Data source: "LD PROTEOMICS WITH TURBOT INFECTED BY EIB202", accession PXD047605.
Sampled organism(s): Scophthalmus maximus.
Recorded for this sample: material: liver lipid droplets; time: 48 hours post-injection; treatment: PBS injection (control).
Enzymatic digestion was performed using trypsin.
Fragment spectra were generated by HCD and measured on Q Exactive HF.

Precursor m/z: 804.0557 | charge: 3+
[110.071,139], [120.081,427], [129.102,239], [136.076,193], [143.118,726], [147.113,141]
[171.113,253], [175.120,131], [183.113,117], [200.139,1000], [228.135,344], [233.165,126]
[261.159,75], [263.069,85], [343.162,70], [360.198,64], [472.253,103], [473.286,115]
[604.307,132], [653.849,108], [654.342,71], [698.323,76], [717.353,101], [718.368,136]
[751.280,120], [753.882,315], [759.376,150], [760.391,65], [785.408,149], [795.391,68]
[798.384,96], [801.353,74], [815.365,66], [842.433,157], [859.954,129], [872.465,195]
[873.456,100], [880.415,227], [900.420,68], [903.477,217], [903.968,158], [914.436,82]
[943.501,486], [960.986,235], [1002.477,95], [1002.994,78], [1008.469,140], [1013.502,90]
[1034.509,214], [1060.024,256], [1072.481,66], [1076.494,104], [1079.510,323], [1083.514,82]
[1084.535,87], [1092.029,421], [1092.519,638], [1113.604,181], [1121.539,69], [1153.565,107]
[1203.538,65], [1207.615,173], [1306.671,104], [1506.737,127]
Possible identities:
* NLDM[+15.9949]DSIVAEVKAQYEDIANR	secure
Calculated mass: 2409.1482 Da; Explained intensity: 57%; Backbone bonds with an ion: 16 of 20; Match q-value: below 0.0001; Neutral mass: 2409.145 Da
Interpreted peaks:
imm Y 136.076
internal-VA-CO 143.118
internal-VA 171.113
y1 175.120
a2 200.139
b2 228.135
internal-DM[+15.9949] 263.069
b3 343.162
y3 360.198
y4 473.286
y10^2 604.307
y11^2 653.849
y6 717.353
y12^2 718.368
y13^2 753.882
precursor-NH3^3 798.384
y15^2 859.954
y7 880.415
y16^2 903.477
y17^2 960.986
y8 1008.469
y18^2 1034.509
y19-CH4SO^2 1060.024
y9 1079.510
y19-NH3^2 1083.514
y19^2 1092.029
b11 1203.538
y10 1207.615
y11 1306.671
y13 1506.737